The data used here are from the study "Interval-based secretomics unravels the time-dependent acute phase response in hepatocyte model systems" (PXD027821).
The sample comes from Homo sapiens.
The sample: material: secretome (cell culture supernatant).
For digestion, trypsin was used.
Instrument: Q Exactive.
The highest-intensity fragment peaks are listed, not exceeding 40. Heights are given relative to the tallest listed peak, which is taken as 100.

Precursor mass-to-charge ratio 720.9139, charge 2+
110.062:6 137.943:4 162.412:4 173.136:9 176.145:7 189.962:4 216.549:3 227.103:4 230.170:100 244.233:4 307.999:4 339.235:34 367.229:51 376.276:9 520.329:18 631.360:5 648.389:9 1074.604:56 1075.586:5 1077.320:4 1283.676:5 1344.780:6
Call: (+229.16)-HPESIQGSK(+229.16) - almost certain, 98%
Molecular formula: C57[13C]8H107N15[15N]2O19
Calculated mass: 1439.8138 Da
Precursor mass error: -0.4 ppm
Bonds covered: 4 of 8
Observed mass: 1439.813 Da
Fragment matches:
mz,ion
376.276,y1
520.329,y3
648.389,y4
1074.604,y8
367.229,b1
631.360,y4-NH3
339.235,a1
227.103,int PE
230.170,cleaved tag